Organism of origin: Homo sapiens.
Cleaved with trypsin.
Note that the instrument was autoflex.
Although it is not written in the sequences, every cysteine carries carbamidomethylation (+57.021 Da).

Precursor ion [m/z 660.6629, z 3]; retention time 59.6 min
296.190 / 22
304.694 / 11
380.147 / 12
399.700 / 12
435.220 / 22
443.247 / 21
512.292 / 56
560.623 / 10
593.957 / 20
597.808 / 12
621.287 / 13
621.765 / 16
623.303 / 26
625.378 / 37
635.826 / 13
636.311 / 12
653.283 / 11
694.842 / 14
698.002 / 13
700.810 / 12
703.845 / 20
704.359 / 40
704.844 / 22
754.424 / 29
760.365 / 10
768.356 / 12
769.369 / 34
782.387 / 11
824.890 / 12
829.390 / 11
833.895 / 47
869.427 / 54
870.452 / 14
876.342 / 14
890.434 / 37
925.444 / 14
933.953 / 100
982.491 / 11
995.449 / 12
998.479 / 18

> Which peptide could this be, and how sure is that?
ISIEMHGTLEDQ(+0.98)LSHLR - firm

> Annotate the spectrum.
512.292 y4; 625.378 y5; 754.424 y6; 998.479 y8; 703.845 y12^2+; 769.369 y13^2+; 833.895 y14^2+; 890.434 y15^2+; 593.957 y15^3+; 933.953 y16^2+; 443.247 b4; 768.356 b7; 869.427 b8; 435.220 b8^2+; 982.491 b9; 597.808 y10-H2O^2+; 694.842 y12-H2O^2+; 760.365 y13-H2O^2+; 824.890 y14-H2O^2+; 925.444 y16-NH3^2+